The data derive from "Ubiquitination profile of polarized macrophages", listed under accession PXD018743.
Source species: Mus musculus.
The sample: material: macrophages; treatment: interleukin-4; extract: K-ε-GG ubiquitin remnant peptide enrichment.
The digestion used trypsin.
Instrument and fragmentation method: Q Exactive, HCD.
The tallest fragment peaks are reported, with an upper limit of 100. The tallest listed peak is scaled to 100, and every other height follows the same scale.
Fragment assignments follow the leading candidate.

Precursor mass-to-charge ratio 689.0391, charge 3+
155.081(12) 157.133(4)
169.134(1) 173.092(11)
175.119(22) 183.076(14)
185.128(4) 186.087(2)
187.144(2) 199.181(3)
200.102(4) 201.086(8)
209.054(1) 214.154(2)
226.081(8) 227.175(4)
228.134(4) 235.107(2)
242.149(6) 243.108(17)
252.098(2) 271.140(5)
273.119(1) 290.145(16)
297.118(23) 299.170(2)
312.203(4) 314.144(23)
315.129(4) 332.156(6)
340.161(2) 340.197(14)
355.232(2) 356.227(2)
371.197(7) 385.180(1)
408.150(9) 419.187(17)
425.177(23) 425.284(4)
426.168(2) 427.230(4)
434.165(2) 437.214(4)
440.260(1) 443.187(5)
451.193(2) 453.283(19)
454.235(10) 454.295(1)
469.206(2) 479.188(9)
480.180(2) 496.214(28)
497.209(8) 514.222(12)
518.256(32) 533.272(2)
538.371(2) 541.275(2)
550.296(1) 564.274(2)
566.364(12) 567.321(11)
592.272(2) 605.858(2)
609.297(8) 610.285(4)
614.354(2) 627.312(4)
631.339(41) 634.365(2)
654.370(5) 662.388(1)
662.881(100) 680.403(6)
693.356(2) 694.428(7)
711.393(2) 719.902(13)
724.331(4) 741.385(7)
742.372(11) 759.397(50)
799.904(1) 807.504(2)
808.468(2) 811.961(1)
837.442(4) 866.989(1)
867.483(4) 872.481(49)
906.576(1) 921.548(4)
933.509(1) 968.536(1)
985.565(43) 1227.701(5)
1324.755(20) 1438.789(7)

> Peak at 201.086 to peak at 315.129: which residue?
The interval measures 114.043 and matches asparagine (N), residue mass 114.043.

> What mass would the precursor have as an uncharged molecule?
(m/z − 1.00728) × 3 = 2064.095 Da.

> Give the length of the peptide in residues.
Residue count: 17.

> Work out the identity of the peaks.
y1 at 175.119 | y2 at 290.145 | y3 at 419.187 | y4 at 518.256 | y5 at 631.339 | y6 at 759.397 | y7 at 872.481 | y8 at 985.565 | y9 at 1227.701 | y9^2 at 614.354 | y10 at 1324.755 | y10^2 at 662.881 | y11 at 1438.789 | y11^2 at 719.902 | y13^2 at 811.961 | y16^2 at 968.536 | b2 at 201.086 | b3 at 315.129 | b4 at 443.187 | b5 at 514.222 | b6 at 627.312 | y2-NH3 at 273.119 | y6-H2O at 741.385 | y6-NH3 at 742.372 | y6-H2O^2 at 371.197 | y10-NH3^2 at 654.370 | y11-NH3^2 at 711.393 | y14-H2O^2 at 866.989 | y14-NH3^2 at 867.483 | b2-H2O at 183.076 | b3-H2O at 297.118 | b4-H2O at 425.177 | b5-H2O at 496.214 | b6-H2O at 609.297 | b6-NH3 at 610.285 | a2 at 173.092 | internal AI-CO at 157.133 | internal AI at 185.128 | internal AN at 186.087 | internal LL-CO at 199.181 | internal QA at 200.102 | internal LQ-CO at 214.154 | internal LL at 227.175 | internal IN at 228.134 | internal LQ at 242.149 | internal NQ at 243.108 | internal AIN at 299.170 | internal PK(+114.04)-CO at 312.203 | internal ANQ at 314.144 | internal PK(+114.04) at 340.197 | internal LLQ at 355.232 | internal K(+114.04)L at 356.227 | internal ANQA at 385.180 | internal NQAI at 427.230 | internal PK(+114.04)L at 453.283 | internal PK(+114.04)LL at 566.364 | internal INPK(+114.04) at 567.321 | internal PK(+114.04)LLQL at 807.504

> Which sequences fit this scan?
EANQAINPK(+114.04)LLQLVEDR
Probability: 99%

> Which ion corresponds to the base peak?
At m/z 662.881 the ion is y10^2, which denotes the last 10 residues (PKLLQLVEDR), charge 2+.